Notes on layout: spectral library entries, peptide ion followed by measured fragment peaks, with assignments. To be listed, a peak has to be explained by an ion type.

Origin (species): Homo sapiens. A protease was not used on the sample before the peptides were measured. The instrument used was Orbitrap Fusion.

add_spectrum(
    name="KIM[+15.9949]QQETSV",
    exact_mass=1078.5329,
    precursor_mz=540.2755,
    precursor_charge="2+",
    m_z=np.array([84.045,84.082,102.056,118.087,171.078,189.089,205.120,306.169,325.227,389.227,429.219,517.285,628.319,645.346,691.333,757.365,774.390,811.439,857.428,875.439,944.458,962.471,1079.551]),
    intensity=np.array([6.8,9.5,5.3,15.8,3.8,4.0,35.0,6.6,3.8,8.2,3.3,7.0,3.6,14.2,4.3,4.2,28.8,5.7,12.9,73.1,61.8,45.9,100.0]),
    annotation=["immonium E-H2O","immonium K-NH3","immonium E","y1","int. TS-H2O","int. TS","y2","y3","b3-CH4SO","b3","b7-H2O(2+)","b4","b5-NH3","b5","y6","b6-NH3","b6","b7-CH4SO","b7-H2O","b7","b8-H2O","b8","p"]
)
ID confidence: very high

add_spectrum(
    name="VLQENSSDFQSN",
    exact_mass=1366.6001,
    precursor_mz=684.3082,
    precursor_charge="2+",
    m_z=np.array([101.071,120.081,133.061,185.165,203.066,213.160,220.093,258.109,276.135,330.141,341.219,348.151,470.262,495.221,584.306,610.250,671.336,675.800,697.280,758.368,784.311,855.384,873.395,1020.463,1130.505,1131.498,1148.521,1217.550,1218.537,1235.552,1367.613]),
    intensity=np.array([10.6,33.5,39.0,14.6,25.1,5.9,67.4,6.6,9.4,6.7,13.1,13.2,8.2,10.2,13.5,6.9,12.0,9.8,12.5,6.1,12.4,6.6,40.1,31.2,5.6,13.6,90.1,8.7,7.9,85.1,100.0]),
    annotation=["immonium Q","immonium F","y1","a2","y2-NH3","b2","y2","int. QE","int. FQ","y3-H2O","b3","y3","b4","y4","b5","y5","b6","p-NH3(2+)","y6","b7","y7","b8-H2O","b8","b9","b10-H2O","b10-NH3","b10","b11-H2O","b11-NH3","b11","p"]
)
ID confidence: very high

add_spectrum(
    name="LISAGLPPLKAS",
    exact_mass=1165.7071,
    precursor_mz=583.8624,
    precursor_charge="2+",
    m_z=np.array([86.096,199.181,216.098,227.175,296.197,305.182,308.197,314.208,329.182,339.238,410.276,424.257,436.293,442.267,515.320,527.355,555.348,612.372,782.477,835.506,862.540,940.547,990.636,1061.674,1166.710]),
    intensity=np.array([14.2,13.6,4.4,7.5,1.5,2.8,2.7,1.4,2.8,1.5,1.6,1.8,9.4,3.6,2.6,2.2,5.6,49.1,4.3,2.6,2.3,27.8,2.6,7.2,100.0]),
    annotation=["immonium L/I","a2","int. SAG","b2","b3-H2O","y3","int. LPP","b3","int. ISAG","int. PLK","int. PLKA","b5-H2O","int. PPLK","b5","y5","a6","b6","y6","y8","y9-H2O","b9","y10","b10","b11","p"]
)
ID confidence: very high

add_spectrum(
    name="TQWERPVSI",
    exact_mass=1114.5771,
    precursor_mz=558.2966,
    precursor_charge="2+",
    m_z=np.array([84.044,86.097,132.102,219.135,230.114,549.285,700.399,886.478]),
    intensity=np.array([7.4,36.1,9.0,7.3,23.0,12.3,13.8,100.0]),
    annotation=["immonium E-H2O","immonium L/I","y1","y2","b2","p-H2O(2+)","y6","y7"]
)
ID confidence: very high